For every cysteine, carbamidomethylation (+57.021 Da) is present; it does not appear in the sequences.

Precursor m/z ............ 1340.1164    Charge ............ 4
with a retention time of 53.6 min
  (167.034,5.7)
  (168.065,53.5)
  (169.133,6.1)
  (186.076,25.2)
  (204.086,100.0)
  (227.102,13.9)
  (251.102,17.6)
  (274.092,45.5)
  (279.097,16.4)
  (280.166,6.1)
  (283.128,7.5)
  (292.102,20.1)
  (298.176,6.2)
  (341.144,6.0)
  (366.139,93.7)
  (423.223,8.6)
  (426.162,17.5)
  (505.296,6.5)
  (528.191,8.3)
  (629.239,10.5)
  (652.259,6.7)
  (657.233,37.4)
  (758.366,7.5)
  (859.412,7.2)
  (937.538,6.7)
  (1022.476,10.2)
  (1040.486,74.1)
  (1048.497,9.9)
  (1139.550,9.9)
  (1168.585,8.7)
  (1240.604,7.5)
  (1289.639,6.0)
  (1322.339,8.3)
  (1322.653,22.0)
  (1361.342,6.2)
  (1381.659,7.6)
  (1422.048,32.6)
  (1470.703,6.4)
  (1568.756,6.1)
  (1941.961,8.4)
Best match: not identified
Neutral mass: 5356.436 Da

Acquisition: The sample: material: plasma. Peptides were generated by digestion with trypsin. The technique used to fragment the peptides was HCD.